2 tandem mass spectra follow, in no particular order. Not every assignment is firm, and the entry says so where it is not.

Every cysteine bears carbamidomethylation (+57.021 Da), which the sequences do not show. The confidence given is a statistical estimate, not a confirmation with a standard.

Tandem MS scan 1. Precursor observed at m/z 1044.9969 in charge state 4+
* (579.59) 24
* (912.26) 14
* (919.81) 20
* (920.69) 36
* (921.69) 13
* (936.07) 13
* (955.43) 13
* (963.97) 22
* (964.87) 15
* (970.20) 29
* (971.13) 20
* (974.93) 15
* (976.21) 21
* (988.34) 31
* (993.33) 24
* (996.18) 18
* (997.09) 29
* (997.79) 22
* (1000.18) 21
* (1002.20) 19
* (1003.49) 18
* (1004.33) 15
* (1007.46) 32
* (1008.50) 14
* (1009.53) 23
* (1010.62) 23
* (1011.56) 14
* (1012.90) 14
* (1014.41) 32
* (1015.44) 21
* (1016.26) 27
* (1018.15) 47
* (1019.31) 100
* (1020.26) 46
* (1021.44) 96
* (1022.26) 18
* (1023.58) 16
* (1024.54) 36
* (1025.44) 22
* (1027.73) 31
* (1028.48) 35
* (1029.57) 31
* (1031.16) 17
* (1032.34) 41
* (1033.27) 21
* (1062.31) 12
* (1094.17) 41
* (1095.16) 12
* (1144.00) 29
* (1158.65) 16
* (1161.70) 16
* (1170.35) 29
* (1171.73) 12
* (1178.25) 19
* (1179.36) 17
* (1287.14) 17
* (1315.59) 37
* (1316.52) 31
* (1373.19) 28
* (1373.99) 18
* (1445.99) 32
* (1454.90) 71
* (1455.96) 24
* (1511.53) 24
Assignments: 1315.59 is y25(2+); 1007.46 is y28(3+); 579.59 is b12(2+); 955.43 is b10-NH3; 1170.35 is b23(2+) or y22-NH3(2+)
Best hit: ATRAEASDVANAIYDGTDAVM[Oxidation]LSGETAAGLYPEEAVKTM[Oxidation]R (60%)
Observed mass: 4175.958 Da

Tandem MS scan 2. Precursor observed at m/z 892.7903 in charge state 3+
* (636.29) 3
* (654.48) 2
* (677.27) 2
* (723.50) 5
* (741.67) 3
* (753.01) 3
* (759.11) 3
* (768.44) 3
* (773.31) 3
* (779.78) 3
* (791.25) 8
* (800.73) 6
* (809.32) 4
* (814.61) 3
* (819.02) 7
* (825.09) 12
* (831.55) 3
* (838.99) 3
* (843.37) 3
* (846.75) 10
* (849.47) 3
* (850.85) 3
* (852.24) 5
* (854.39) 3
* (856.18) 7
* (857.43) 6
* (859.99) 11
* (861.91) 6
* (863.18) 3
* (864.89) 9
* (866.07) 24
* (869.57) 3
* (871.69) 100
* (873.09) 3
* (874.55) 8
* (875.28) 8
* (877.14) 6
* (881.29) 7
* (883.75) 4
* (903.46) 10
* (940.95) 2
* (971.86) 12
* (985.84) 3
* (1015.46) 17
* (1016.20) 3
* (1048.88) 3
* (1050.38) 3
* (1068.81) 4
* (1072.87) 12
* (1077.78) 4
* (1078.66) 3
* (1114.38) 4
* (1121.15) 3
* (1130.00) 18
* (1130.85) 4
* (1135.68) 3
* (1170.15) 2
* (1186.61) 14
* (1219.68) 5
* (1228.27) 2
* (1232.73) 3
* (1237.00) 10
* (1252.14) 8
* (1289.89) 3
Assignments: 846.75 is y13(2+); 903.46 is y14(2+); 971.86 is y15(2+); 1015.46 is y16(2+); 1072.87 is y17(2+); 1130.00 is y18(2+); 1186.61 is y19(2+); 1237.00 is y20(2+); 825.09 is y20(3+); 864.89 is b15(2+); 791.25 is y19(3+) or b14-H2O(2+)
Best hit: GM[Oxidation]TLNDSHIFVRPDQIKEEFKR (99%)
Modifications: oxidation on M2; Chemical formula: C117H186N34O36S; Mass error: +0.0 ppm; Explained intensity: 29%; Cleavages seen: 9 of 21; Protein's organism: Staphylococcus aureus; Observed mass: 2675.349 Da; Order taken from the database: G1-M2, F10-Q15, I16-R22

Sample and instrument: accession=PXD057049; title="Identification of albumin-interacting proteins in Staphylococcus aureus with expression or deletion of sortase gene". The sample was sourced from Staphylococcus aureus. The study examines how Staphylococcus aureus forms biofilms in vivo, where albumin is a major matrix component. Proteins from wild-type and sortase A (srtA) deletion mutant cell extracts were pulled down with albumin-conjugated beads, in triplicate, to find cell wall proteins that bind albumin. Recorded for this sample: genotype: srtA deletion; treatment: albumin bait; extract: albumin pull-down. Proteins were digested with trypsin. Fragment spectra were generated by CID and measured on LTQ Orbitrap Elite. MS2 resolution: low (0.5 m/z tolerance).